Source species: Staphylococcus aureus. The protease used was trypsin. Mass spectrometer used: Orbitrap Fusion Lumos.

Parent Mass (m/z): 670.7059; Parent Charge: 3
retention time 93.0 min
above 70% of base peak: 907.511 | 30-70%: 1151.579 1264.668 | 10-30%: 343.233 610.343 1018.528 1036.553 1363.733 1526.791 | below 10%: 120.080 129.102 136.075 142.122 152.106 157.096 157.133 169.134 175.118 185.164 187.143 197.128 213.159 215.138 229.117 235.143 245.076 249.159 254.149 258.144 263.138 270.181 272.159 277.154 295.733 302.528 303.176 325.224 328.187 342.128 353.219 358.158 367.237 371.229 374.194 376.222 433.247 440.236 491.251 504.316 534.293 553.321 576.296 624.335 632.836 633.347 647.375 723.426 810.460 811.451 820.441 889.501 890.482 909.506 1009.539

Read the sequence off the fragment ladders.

For precursor m/z 670.7059 and charge 3+: neutral mass 2009.096 Da.

y series, read from the C-terminus, beginning at water plus a proton (19.018):
y1 175.118: +156.100 = R
y2 303.176: +128.058 = Q
y3 440.236: +137.060 = H
y4 553.321: +113.085 = L/I
y5 610.343: +57.022 = G
y6 723.426: +113.083 = L/I
y7 810.460: +87.034 = S
y8 907.511: +97.051 = P
y9 1036.553: +129.042 = E
y10 1151.579: +115.026 = D
y11 1264.668: +113.089 = L/I
y12 1363.733: +99.065 = V
y13 1526.791: +163.058 = Y
What is left from the last y ion to MH+: 483.31 = a gap that this step does not resolve

b series, read from the N-terminus, starting from a proton (1.007):
b2 215.138: +214.131 = a gap that could be L/I + T
b3 272.159: +57.021 = G
b4 371.229: +99.070 = V
b6 647.375: +276.146 = a gap that could be L/I + Y

Given the precursor mass, the b ion at 371.229 and the y ion at 1526.791 break bonds that are 113.09 apart: L/I

That gives <214.131>GVLYVLDEPSLGLHQR; these steps do not settle the rest. Read L as L or I.

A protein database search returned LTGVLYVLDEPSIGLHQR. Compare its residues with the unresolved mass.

The gap of 214.131 is LT, calculated 214.132.
Calculated mass 2009.095 Da; observed 2009.096 Da.

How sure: firm
Fragment assignments: internal GV-CO at 129.102 | immonium Y at 136.075 | internal GV at 157.096 | y1 at 175.118 | internal VL-CO at 185.164 | a2 at 187.143 | b2-H2O at 197.128 | internal VL at 213.159 | b2 at 215.138 | internal LD at 229.117 | internal YV-CO at 235.143 | internal DE at 245.076 | internal LY-CO at 249.159 | b3-H2O at 254.149 | internal TGV at 258.144 | internal YV at 263.138 | internal GVL at 270.181 | b3 at 272.159 | internal LY at 277.154 | y2 at 303.176 | internal VLD at 328.187 | internal DEP at 342.128 | a4 at 343.233 | b4-H2O at 353.219 | internal LDE at 358.158 | b4 at 371.229 | internal VLY at 376.222 | internal GVLY at 433.247 | y3 at 440.236 | internal YVLD at 491.251 | y4 at 553.321 | y10 2+ at 576.296 | y5 at 610.343 | y11 2+ at 632.836 | b6 at 647.375 | y6 at 723.426 | y7 at 810.460 | y14 2+ at 820.441 | y8-H2O at 889.501 | y8-NH3 at 890.482 | y8 at 907.511 | y9 at 1036.553 | y10 at 1151.579 | y11 at 1264.668 | y12 at 1363.733 | y13 at 1526.791